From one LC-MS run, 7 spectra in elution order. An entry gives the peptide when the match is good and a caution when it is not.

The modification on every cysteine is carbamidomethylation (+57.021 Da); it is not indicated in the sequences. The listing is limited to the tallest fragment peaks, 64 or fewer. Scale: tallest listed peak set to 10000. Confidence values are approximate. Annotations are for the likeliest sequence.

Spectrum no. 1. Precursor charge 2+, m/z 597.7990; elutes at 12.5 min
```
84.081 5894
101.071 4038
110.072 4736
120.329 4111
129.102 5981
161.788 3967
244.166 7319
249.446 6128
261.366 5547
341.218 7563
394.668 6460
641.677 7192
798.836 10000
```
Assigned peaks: 244.17 = y2 +PK | 341.22 = y3 +P | 129.10 = a2 | 84.08 = imm(K-NH3) | 101.07 = imm(Q) | 110.07 = imm(H)
Candidate peptides:
1) VGQGYPHDPPK	40%
2) something else	60%

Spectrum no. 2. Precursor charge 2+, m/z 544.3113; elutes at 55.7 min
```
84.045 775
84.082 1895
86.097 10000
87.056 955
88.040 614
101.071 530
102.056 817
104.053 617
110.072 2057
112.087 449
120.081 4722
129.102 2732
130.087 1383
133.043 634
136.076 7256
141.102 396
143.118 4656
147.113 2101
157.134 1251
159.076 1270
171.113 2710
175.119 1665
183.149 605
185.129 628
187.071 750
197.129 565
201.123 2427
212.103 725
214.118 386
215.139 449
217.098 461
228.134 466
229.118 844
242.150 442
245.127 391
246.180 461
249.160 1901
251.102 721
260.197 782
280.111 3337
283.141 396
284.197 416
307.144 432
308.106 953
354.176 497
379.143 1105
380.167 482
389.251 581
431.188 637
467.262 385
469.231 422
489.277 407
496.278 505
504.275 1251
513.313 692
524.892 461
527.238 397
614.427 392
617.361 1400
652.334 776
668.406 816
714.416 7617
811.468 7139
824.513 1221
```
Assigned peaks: 175.12 = y1 +R | 389.25 = y3 +TI | 504.28 = y4 +D | 617.36 = y5 +L | 714.42 = y6 +P | 811.47 = y7 +P | 249.16 = a2 | 197.13 = int TI-H2O | 201.12 = int LD-CO | 215.14 = int TI | 229.12 = int LD | 86.10 = imm(L/I) | 88.04 = imm(D) | 112.09 = imm(R-NH3) | 136.08 = imm(Y)
Candidate peptides:
1) LYPPLDTIR	95%
Chemical formula: C51H82N12O14
Calculated mass: 1086.6073 Da
Share of listed intensity explained: 46%

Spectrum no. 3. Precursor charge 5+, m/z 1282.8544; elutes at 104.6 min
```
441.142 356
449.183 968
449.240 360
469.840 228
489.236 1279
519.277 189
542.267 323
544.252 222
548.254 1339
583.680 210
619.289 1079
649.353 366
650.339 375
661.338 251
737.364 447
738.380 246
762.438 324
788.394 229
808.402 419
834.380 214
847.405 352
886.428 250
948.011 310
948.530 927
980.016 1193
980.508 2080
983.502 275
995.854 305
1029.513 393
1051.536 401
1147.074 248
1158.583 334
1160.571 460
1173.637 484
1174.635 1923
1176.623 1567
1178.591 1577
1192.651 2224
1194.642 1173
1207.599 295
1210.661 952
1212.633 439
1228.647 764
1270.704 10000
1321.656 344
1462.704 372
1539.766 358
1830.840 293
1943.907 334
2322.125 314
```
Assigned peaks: no ion series assigned
Candidate peptides: no reliable match

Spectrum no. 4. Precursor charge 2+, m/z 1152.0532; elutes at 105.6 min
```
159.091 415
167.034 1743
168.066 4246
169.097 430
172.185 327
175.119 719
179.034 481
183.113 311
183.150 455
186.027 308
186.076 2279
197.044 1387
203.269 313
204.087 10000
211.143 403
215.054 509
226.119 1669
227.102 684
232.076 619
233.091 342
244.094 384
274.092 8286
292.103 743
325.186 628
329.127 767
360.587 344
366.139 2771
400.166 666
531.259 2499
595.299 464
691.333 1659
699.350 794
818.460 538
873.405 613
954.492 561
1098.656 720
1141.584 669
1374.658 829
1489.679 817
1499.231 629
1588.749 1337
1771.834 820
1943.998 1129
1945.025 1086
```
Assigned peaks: 175.12 = y1 +R | 691.33 = y5 | 1374.66 = y12 | 1489.68 = y13 +D | 1588.75 = y14 +V | 1771.83 = y16-NH3 | 159.09 = imm(W)
Candidate peptides:
1) ESLNASIVDAINQAADCWGIR	70%
2) something else	30%

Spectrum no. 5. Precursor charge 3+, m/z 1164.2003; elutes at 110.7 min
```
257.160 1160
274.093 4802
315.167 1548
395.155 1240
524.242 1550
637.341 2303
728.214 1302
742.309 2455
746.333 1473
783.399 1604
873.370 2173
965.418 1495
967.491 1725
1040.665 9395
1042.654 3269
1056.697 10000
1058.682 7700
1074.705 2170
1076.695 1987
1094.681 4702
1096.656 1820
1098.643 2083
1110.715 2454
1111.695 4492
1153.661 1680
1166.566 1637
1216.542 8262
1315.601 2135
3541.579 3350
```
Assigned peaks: no ion series assigned
Candidate peptides: no confident match

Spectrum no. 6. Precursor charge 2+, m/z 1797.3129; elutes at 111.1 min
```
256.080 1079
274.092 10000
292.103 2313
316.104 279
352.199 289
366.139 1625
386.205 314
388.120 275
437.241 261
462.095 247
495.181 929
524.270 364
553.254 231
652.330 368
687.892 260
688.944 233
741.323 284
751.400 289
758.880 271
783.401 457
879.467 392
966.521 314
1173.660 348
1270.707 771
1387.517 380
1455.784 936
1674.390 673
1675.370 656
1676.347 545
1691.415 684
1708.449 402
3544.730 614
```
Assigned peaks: no ion series assigned
Candidate peptides: unidentified

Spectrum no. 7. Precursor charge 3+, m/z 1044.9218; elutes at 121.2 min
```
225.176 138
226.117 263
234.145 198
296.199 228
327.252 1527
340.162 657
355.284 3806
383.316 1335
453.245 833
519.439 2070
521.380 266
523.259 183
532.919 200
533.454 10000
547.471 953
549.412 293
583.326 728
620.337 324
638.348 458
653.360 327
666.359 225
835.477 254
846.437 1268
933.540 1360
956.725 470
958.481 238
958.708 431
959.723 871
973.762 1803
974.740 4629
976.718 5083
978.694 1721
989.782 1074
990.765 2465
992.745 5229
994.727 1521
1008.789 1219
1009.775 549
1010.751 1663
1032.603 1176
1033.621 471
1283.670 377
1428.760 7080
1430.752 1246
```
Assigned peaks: no ion series assigned
Candidate peptides: unassigned

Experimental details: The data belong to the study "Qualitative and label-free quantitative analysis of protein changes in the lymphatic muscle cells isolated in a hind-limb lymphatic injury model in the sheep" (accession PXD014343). Organism of origin: Ovis aries. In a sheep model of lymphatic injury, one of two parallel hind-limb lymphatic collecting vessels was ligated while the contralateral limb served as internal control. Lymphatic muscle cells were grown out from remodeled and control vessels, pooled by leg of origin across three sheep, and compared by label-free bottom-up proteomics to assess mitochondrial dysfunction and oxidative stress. Recorded for this sample: material: primary lymphatic muscle cells (cultured); medium: DMEM high glucose with 10% fetal bovine serum; pooling: cells pooled from three sheep by leg of origin. Protease for the digest: trypsin. Measurements were performed with Q Exactive as the instrument.